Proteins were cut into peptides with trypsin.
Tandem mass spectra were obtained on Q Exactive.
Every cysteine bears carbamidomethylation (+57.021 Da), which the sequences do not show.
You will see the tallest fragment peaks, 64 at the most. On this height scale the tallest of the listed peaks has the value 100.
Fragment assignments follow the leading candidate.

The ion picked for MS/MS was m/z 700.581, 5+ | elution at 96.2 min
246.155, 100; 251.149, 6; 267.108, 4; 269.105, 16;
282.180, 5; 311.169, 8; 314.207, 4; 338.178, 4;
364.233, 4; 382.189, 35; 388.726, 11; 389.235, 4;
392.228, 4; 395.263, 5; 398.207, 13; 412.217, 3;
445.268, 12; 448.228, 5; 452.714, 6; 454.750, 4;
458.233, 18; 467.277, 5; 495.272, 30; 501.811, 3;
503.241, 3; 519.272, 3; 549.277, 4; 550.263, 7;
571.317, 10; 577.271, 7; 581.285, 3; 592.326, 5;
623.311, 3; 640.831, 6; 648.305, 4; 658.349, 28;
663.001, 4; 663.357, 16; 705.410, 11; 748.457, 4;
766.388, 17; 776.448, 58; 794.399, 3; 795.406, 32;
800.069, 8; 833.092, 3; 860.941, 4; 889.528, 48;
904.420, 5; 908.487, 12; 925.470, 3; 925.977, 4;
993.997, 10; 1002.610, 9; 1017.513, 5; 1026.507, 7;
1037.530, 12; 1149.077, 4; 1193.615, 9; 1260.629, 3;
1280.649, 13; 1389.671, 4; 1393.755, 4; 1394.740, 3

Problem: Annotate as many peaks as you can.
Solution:
246.155 y2
251.149 HL internal
267.108 HE internal
269.105 b2
282.180 PLA internal
311.169 PNV internal
314.207 LVT internal
338.178 IHS internal
364.233 HLI internal
382.189 b3
388.726 b7++
395.263 IPLA internal
398.207 y7++
412.217 VTPN internal
445.268 b8++
448.228 PNVH internal
454.750 y8++
458.233 y4
467.277 a4
495.272 b4
501.811 b9++
519.272 y9++
571.317 y5
577.271 PNVHE internal
592.326 b5
640.831 y12++
648.305 PNVHEA internal
658.349 y6
663.001 y18+++
705.410 b6
766.388 y21+++
776.448 b7
795.406 y7
800.069 y22+++
833.092 y23+++
860.941 y16++
889.528 b8
908.487 y8
925.470 y17++
925.977 y17++ M+1
993.997 y18++
1002.610 b9
1037.530 y9
1149.077 y21++
1193.615 y11
1280.649 y12

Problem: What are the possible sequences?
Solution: MHLIPLALLVTPNVHEAQQLSGVEIHSLPDAR (confidence 99%)

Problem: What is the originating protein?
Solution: hydroxymethylpyrimidine kinase (thiD, A0A0K2G988), residues 129 to 160.